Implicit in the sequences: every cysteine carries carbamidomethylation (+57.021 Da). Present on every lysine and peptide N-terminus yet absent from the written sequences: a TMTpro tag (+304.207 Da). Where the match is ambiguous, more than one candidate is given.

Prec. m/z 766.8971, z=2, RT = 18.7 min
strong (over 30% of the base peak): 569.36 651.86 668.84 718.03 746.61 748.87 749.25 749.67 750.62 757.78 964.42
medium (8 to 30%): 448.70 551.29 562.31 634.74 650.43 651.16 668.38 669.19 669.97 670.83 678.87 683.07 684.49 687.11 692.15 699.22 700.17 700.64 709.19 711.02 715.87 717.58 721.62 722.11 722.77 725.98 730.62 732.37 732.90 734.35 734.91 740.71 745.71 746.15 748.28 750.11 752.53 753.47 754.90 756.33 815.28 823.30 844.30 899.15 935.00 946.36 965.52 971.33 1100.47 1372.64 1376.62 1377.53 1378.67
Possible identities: {"QEGESEPPVTR": "strong"}
Monoisotopic mass: 1531.7803 Da
Matched intensity: 20%
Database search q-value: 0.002
Neutral mass: 1531.780 Da
Stretches of unproven order: G3-E4, S5-E6, P7-R11
Fragment ions: {"y5": 569.36, "b6": 964.42, "p-H2O++": 757.78, "b4": 748.28, "b6-H2O": 946.36, "y9": 971.33, "b6 M+1": 965.52, "b2": 562.31, "y10": 1100.47}

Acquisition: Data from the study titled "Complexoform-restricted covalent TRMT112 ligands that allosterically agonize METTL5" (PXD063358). The sample analysed here came from Homo sapiens. Ramos cells treated with competitors (50 µM, 3 h) then alkyne probes (10 µM, 1 h); lysate click-conjugated to biotin-azide, streptavidin-enriched, on-bead trypsin digest, TMT labelled, fractionated; C18 nanoLC, Orbitrap MS3-based TMT quantification. Recorded for this sample: strain: Ramos; material: cells; extract: streptavidin enrichment of probe-labelled proteins (protein-directed ABPP); method: TMT multiplex, MS3, Orbitrap; multiplexed conditions: DMSO or competitors FWG-1A, FWG-1B, FWG-2A, FWG-2B (50 µM, 3 h) followed by alkyne probes FWG-3A, FWG-3B, FWG-4A, FWG-4B (10 µM, 1 h); fraction: 01. The digestion used trypsin. Spectra were acquired by CID fragmentation. Fragment m/z values are accurate only to about 0.5.